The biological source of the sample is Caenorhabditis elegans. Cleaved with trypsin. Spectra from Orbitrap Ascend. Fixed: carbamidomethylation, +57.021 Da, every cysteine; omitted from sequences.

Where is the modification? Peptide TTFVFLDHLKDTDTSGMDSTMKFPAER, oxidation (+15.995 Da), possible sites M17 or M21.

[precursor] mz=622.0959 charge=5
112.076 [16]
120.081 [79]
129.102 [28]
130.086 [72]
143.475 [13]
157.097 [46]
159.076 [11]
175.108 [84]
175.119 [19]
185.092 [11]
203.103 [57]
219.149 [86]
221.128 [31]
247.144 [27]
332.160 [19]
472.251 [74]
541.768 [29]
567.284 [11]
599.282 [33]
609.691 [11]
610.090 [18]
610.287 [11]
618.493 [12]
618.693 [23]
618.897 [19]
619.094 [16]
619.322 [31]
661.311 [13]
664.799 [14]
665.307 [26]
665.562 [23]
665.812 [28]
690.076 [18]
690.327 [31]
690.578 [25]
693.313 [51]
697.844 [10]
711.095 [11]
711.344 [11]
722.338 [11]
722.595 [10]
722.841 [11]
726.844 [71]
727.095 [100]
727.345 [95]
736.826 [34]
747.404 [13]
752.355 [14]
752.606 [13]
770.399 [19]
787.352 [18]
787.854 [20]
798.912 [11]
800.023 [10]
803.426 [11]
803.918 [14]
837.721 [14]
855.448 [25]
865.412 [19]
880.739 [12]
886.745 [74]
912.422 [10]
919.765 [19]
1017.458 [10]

M21 bears the modification, and the peptide is TTFVFLDHLKDTDTSGMDSTM[Oxidation]KFPAER. What is seen for y9^2+ at 541.768 and y10^2+ at 599.282 fits M21 and does not fit M17.

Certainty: very high, 98%
Peaks accounted for:
mz,ion
120.081,imm F
175.108,a2
175.119,y1
185.092,b2-18
203.103,b2
332.160,b3-18
472.251,y4
541.768,y9^2+
567.284,y10-64^2+
599.282,y10^2+
618.493,precursor-18^5+
618.693,precursor-17^5+
618.897,precursor-17^5+ M+1
619.094,precursor-17^5+ M+2
619.322,y5
661.311,y12-64^2+
664.799,y11^2+
693.313,y12^2+
736.826,y13^2+
787.352,y14^2+
787.854,y14^2+ M+1
800.023,y21^3+
837.721,y22^3+
886.745,y23^3+
919.765,y24^3+